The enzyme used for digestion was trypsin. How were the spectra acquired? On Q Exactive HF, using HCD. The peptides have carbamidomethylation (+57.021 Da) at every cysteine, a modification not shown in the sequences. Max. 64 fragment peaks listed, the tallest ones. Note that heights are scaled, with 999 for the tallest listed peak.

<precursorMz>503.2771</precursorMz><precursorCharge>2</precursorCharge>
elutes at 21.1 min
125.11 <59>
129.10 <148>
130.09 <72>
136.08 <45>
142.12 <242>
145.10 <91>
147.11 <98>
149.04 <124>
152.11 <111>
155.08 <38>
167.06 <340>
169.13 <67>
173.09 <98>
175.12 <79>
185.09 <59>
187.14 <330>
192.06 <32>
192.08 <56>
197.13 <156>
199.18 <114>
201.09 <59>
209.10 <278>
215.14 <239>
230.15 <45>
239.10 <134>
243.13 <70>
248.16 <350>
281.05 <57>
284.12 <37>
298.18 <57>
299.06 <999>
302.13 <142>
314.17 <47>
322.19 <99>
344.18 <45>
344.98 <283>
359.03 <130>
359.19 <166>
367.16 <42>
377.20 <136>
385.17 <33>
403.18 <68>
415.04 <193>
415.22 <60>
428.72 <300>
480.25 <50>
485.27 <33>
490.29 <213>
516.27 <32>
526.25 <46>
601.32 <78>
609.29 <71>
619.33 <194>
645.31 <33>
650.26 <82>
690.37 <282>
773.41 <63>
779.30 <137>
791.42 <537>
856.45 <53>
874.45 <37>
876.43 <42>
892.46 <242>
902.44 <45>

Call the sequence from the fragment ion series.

Precursor neutral mass is 1004.540 Da (m/z 503.2771, charge state 2+).

y series, C-terminal end first, starting from the mass of water plus a proton (19.018):
y1 147.11: +128.09 = K
y2 248.16: +101.05 = T
y3 377.20: +129.04 = E
y4 490.29: +113.09 = L/I
y5 619.33: +129.04 = E
y6 690.37: +71.04 = A
y7 791.42: +101.05 = T
y8 892.46: +101.04 = T
Last y -> MH+ (whole peptide): 113.09 = L/I

b ions, from the N-terminus, starting at a proton (1.007):
b2 215.14: +214.13 = a gap (could be L/I + T, in either order)
b? 516.27: +301.13 = an unassigned stretch

Record: peptide LTTAEIETK, matched; mass 1004.539 Da, calculated. The mass differences alone cannot distinguish L from I.

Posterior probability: 0.99
Assignments: 791.42 is y7, 248.16 is y2, 187.14 is a2, 690.37 is y6, 892.46 is y8, 215.14 is b2, 490.29 is y4, 619.33 is y5, 359.19 is y3-H2O, 197.13 is b2-H2O, 129.10 is y1-H2O, 302.13 is internal-TAE, 377.20 is y3, 147.11 is y1, 601.32 is y5-H2O, 130.09 is y1-NH3, 403.18 is internal-TTAE, 773.41 is y7-H2O, 415.22 is internal-TAEI, 298.18 is b3-H2O, 314.17 is internal-AEI, 230.15 is y2-H2O, 344.18 is internal-IET, 284.12 is internal-TAE-H2O, 874.45 is y8-H2O, 516.27 is b5